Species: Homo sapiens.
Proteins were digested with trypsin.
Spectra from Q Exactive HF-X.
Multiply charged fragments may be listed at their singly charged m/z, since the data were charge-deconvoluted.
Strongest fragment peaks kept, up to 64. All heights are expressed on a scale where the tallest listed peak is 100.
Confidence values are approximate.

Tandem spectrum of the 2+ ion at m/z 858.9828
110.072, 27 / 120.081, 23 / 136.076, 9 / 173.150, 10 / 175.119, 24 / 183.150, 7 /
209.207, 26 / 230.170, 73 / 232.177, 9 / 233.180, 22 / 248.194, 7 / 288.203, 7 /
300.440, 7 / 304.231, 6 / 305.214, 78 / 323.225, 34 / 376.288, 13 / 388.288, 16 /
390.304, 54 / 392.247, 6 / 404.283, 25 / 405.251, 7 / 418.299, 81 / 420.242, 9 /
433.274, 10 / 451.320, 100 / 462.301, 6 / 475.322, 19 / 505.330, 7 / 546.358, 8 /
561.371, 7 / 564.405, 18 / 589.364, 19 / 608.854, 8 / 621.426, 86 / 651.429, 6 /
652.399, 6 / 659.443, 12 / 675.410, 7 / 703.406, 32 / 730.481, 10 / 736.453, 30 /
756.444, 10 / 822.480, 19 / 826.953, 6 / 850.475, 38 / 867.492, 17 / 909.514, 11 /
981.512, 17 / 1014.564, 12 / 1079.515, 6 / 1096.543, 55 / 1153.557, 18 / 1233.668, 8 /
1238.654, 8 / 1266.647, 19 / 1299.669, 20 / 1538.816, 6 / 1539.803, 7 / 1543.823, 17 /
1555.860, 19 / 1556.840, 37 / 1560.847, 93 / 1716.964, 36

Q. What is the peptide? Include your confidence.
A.
1. [+304.2071]-IGNNFMDGLK[+304.2071] [confident]

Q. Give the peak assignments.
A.
mz,ion
120.081,immonium F
305.214,tag ion
390.304,a1
418.299,b1
451.320,y1
475.322,b2
561.371,a3
564.405,y2
589.364,b3
621.426,y3
675.410,a4
703.406,b4
736.453,y4
822.480,a5
850.475,b5
867.492,y5
981.512,b6
1014.564,y6
1079.515,b7-NH3
1096.543,b7
1153.557,b8
1238.654,a9
1266.647,b9
1299.669,y9
1716.964,parent

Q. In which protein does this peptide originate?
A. Calponin-1 (CNN1, P51911), residues 46 to 55.

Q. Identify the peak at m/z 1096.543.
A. That's b7 at m/z 1096.543, in other words the first 7 residues (IGNNFMD), charge 1+.

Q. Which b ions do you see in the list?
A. b1, b2, b3, b4, b5, b6, b7, b8 and b9.